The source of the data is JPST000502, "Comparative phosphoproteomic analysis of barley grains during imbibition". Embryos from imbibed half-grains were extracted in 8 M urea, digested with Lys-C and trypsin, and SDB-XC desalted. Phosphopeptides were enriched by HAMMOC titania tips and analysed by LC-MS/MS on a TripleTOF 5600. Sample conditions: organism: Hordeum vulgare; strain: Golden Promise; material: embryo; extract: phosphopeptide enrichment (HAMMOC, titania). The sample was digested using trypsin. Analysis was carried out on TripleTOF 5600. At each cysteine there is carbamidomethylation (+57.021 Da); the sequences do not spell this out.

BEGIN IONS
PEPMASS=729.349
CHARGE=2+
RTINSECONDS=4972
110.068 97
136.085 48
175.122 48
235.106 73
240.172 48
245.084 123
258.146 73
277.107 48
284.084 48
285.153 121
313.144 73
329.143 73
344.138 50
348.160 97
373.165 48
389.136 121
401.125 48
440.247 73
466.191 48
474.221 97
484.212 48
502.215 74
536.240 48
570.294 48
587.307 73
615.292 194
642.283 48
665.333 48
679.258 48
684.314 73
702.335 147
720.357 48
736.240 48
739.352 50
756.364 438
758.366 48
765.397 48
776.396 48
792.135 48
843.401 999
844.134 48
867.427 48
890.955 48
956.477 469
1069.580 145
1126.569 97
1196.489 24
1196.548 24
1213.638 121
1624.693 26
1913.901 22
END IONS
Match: DESGLLSPYSFSR
Match confidence: confident, 99%
Modifications: none
Intensity explained: 67%
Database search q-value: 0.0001
Residues the ladder does not order: D1-E2, P8-F11
Fragment annotation:
175.12	y1
235.11	internal SF
258.15	internal SGL
389.14	b4
474.22	a5
484.21	b5-H2O
502.22	b5
587.31	a6
615.29	b6
642.28	y5-NH3
684.31	b7-H2O
702.34	b7
720.36	precursor-H2O++
739.35	y6-NH3
756.36	y6
843.40	y7
956.48	y8
1069.58	y9
1126.57	y10
1196.55	b11
1213.64	y11